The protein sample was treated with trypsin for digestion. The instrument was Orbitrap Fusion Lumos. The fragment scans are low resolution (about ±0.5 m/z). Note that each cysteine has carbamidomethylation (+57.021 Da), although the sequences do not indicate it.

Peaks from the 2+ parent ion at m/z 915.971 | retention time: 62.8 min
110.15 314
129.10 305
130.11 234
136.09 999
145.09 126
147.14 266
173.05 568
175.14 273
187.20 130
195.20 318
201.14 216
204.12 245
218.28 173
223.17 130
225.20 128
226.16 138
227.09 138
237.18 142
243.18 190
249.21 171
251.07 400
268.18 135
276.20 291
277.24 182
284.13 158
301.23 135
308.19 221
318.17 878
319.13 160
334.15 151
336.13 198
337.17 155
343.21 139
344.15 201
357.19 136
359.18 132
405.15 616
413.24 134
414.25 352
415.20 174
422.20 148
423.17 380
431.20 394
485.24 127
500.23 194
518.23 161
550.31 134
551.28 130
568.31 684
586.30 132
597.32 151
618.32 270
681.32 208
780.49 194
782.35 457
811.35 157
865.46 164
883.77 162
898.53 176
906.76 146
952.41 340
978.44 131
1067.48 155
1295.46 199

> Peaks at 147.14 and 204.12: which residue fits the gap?
Subtraction gives 56.98, which matches the residue mass of glycine (G) (57.02).

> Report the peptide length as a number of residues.
Its length is 17 residues.

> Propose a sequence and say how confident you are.
ATYSINNDGITLHLNGK
P(correct): 99%

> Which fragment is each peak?
136.09 immonium Y; 318.17 y3; 568.31 y5; 405.15 b4-H2O; 173.05 b2; 782.35 y7; 431.20 y4; 423.17 b4; 952.41 y9; 110.15 immonium H; 129.10 y1-H2O; 147.14 y1; 204.12 y2; 308.19 a3; 681.32 y6; 336.13 b3; 518.23 b5-H2O; 1067.48 y10; 413.24 y4-H2O; 550.31 y5-H2O; 145.09 a2

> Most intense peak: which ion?
The peak at m/z 136.09 is the ion immonium Y, which here means the immonium ion of tyrosine.

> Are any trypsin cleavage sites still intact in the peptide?
Missed sites: 0.

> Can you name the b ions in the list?
b2, b3 and b4.